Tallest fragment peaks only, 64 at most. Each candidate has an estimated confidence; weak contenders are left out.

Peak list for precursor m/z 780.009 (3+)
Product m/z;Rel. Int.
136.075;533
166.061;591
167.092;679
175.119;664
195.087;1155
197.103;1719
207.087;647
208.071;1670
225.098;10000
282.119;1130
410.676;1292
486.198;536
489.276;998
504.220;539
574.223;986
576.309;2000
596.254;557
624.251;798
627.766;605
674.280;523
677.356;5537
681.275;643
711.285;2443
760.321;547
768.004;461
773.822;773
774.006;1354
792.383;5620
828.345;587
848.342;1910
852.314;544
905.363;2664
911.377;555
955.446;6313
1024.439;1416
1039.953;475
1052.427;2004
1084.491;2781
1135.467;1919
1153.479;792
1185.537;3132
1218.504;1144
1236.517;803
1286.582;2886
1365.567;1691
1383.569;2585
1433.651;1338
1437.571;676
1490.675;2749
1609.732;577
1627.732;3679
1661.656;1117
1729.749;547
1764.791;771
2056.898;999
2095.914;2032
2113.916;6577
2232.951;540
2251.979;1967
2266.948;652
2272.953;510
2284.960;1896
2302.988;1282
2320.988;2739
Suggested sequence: SHGYEHHGFTTEYDTSSQVR
Estimated confidence: 99%
Mods: none | Matched intensity: 80% | Bond coverage: 15 of 19 | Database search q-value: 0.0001 | From protein: Aminoacyltransferase FemB (femB, P0A0A8) | Organism: Staphylococcus aureus | Neutral mass: 2337.005 Da
Identified fragments:
136.075  immonium Y
167.092  internal HG-CO
175.119  y1
195.087  internal HG
197.103  a2
207.087  b2-H2O
225.098  b2
282.119  b3
489.276  y4
574.223  b5
576.309  y5
627.766  b11 2+
677.356  y6
711.285  b6
773.822  b13 2+
774.006  precursor-H2O 3+
792.383  y7
848.342  b7
905.363  b8
955.446  y8
1024.439  a9
1052.427  b9
1084.491  y9
1135.467  b10-H2O
1153.479  b10
1185.537  y10
1236.517  b11-H2O
1286.582  y11
1365.567  b12-H2O
1383.569  b12
1433.651  y12
1490.675  y13
1609.732  y14-H2O
1627.732  y14
1661.656  b14
1764.791  y15
2056.898  y17
2095.914  y18-H2O
2113.916  y18
2232.951  y19-H2O

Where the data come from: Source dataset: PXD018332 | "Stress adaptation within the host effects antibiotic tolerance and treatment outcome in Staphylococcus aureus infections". Source organism: Staphylococcus aureus. Sample conditions: extract: insoluble protein fraction, trypsin digest. The protease used was trypsin. The spectra were recorded on Q Exactive.